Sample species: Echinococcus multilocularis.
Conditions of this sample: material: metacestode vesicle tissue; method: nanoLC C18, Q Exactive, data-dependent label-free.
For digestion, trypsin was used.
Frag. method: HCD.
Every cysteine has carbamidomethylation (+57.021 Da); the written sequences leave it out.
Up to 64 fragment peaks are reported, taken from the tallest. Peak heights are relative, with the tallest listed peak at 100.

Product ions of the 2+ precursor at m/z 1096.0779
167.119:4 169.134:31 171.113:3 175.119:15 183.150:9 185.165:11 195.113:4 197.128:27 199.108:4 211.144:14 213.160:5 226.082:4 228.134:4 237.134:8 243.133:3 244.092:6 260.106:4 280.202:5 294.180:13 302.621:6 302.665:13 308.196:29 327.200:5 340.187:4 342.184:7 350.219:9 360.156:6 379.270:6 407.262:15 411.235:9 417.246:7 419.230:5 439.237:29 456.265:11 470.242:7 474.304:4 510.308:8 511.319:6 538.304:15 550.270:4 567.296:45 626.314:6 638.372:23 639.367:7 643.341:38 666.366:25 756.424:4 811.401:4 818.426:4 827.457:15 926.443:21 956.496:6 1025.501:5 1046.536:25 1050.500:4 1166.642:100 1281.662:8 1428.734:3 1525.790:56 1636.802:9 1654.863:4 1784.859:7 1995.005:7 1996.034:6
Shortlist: {"VPPLMQPFDPLEAIPELER": "99%"}
Modifications: none | Share of listed intensity explained: 77% | Bond coverage: 15 of 18 | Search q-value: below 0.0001 | Protein: Myoferlin (EmuJ_000825200, A0A068YBK7) | Species: Echinococcus multilocularis | Neutral mass: 2190.141 Da
Peak annotations: int(PP-CO) at 167.119; a2+ at 169.134; y1+ at 175.119; int(PL-CO) at 183.150; int(PP) at 195.113; b2+ at 197.128; int(PL) at 211.144; int(LE) at 243.133; int(MQ) at 260.106; b3+ at 294.180; int(PPL) at 308.196; int(PLE) at 340.187; int(PLM) at 342.184; int(PFD) at 360.156; a4+ at 379.270; b4+ at 407.262; y3+ at 417.246; int(PPLM) at 439.237; int(PLMQ) at 470.242; a5+ at 510.308; b5+ at 538.304; int(PPLMQ) at 567.296; y5-NH3+ at 626.314; y5+ at 643.341; b6+ at 666.366; y6+ at 756.424; y14-H2O++ at 818.426; y7+ at 827.457; y8+ at 956.496; b9+ at 1025.501; y18++ at 1046.536; y10+ at 1166.642; y11+ at 1281.662; y12+ at 1428.734; y13+ at 1525.790; y14-NH3+ at 1636.802; y15+ at 1784.859; y17+ at 1995.005